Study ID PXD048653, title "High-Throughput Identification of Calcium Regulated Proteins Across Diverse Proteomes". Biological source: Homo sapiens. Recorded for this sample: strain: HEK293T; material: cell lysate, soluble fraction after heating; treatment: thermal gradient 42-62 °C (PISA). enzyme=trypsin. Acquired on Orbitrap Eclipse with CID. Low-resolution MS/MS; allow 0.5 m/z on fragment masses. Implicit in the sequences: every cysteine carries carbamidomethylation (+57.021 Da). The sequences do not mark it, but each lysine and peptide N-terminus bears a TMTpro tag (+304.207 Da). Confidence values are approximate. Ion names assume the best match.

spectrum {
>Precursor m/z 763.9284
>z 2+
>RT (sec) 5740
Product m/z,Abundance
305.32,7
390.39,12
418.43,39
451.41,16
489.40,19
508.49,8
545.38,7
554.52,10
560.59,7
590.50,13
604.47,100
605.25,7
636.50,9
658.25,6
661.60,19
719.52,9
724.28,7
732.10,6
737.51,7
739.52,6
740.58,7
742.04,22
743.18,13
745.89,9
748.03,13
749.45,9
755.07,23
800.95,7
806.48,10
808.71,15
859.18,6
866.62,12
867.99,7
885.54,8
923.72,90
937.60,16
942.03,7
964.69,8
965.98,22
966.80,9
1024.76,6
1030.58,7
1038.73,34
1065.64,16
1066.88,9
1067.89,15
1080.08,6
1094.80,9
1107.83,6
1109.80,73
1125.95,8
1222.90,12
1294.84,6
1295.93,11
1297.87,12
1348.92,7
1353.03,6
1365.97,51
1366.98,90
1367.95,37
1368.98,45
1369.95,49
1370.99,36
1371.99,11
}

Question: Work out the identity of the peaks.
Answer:
a(1): 390.39
b(1): 418.43
b(2): 489.40
b(3): 590.50
y(6): 604.47
b(4): 661.60
y(7): 719.52
parent-H2O++: 755.07
b(5): 808.71
y(8): 866.62
b(6): 923.72
y(9): 937.60
b(7): 1024.76
y(10): 1038.73
b(8)-H2O: 1107.83
y(11): 1109.80
b(8): 1125.95
b(10): 1295.93
b(11): 1353.03

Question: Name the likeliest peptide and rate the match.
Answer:
  LATAFDTTLGGR (0.99)

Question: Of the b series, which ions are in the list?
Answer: b1, b2, b3, b4, b5, b6, b7, b8, b10 and b11.

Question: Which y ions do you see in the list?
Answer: y6, y7, y8, y9, y10 and y11.

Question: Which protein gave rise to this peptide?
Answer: Heat shock 70 kDa protein 4 (HSPA4, P34932), residues 223 to 234.

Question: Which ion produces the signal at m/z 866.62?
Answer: m/z 866.62 represents y(8), namely the last 8 residues (FDTTLGGR), charge 1+.